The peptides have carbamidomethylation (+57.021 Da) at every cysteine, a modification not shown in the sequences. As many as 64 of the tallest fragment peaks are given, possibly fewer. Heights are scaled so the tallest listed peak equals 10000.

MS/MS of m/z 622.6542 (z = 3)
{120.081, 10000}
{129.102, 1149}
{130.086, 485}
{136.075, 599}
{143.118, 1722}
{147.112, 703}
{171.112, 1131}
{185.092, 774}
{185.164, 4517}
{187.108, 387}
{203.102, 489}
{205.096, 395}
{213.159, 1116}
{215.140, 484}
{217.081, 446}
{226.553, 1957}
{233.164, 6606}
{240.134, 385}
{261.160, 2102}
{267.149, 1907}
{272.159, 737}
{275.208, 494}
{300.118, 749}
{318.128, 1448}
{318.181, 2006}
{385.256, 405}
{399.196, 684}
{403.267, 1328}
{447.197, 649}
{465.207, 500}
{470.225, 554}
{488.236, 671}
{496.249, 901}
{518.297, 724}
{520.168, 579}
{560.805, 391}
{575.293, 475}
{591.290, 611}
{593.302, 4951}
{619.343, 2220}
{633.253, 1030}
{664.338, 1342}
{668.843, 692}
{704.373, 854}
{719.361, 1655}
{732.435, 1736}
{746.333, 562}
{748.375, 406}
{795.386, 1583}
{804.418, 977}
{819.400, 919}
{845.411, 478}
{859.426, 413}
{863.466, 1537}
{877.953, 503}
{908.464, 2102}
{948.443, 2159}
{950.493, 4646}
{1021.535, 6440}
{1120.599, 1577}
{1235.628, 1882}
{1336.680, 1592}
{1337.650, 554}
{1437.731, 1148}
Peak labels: 129.10 -> y1-H2O | 130.09 -> y1-NH3 | 147.11 -> y1 | 185.16 -> a2 | 213.16 -> b2 | 399.20 -> y3 | 447.20 -> internal PPHD | 496.25 -> y4 | 575.29 -> y5-H2O | 593.30 -> y5 | 664.34 -> y6 | 795.39 -> y7 | 845.41 -> b8 | 908.46 -> y8
Call: LVSDMDALILMAPPHDK (99%)
Theoretical neutral mass: 1864.9427 Da
Precursor mass error: -1.0 ppm
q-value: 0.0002
From protein: ABC-type maltose transport systems, permease component (Ferpe_0982, H9UC49)
Organism: Fervidobacterium pennivorans
Precursor neutral mass: 1864.941 Da
Residues the ladder does not order: L1-V2, S3-L8, H15-D16
Further peaks fit a co-eluting peptide: IFGITTDVASMITDQKK, 3+, precursor 623.33. Ions: 261.16 -> b2 | 275.21 -> y2 | 318.18 -> b3 | 403.27 -> y3 | 619.34 -> y5 | 863.47 -> y7 | 950.49 -> y8 | 1021.54 -> y9 | 1120.60 -> y10 | 1235.63 -> y11 | 1336.68 -> y12

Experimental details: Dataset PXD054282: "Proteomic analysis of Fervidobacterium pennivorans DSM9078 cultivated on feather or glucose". The sample was sourced from Fervidobacterium pennivorans DSM 9078. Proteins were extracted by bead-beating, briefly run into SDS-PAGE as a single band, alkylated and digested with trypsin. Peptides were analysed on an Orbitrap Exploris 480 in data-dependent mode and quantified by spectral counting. The sample: strain: DSM 9078; genome: CP003260. Enzyme: trypsin. Data were collected on Orbitrap Exploris 480.